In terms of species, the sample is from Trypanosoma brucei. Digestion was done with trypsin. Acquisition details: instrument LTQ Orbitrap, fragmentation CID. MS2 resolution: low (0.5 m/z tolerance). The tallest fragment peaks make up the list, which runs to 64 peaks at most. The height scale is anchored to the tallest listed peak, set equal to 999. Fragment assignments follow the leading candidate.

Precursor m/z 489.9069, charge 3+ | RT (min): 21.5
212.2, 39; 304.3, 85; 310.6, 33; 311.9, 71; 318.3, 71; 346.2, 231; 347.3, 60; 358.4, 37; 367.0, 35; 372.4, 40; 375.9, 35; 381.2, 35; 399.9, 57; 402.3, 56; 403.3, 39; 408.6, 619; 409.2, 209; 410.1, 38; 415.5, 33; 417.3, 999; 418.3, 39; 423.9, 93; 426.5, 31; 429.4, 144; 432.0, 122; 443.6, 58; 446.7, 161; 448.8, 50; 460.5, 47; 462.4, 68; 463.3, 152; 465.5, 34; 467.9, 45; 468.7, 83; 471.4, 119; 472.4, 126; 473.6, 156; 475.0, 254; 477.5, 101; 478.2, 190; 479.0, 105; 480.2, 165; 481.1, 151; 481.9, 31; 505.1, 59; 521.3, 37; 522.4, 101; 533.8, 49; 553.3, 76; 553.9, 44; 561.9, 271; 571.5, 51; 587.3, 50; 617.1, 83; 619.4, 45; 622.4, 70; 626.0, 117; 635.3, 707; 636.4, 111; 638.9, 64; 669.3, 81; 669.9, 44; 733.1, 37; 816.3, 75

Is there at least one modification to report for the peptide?
Yes, the peptide carries oxidation on M10.

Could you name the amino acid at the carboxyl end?
R, that is, arginine.

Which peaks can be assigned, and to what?
- y7++, 417.3
- b6, 635.3
- b10++, 561.9
- y3, 346.2
- b4, 409.2
- b6 isotope, 636.4
- b5, 522.4
- b8++, 423.9
- b6++, 318.3
- y5, 622.4
- b4 isotope, 410.1

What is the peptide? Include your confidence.
GDVHIIPNEM[Oxidation]GNR
How sure: near certain, 98%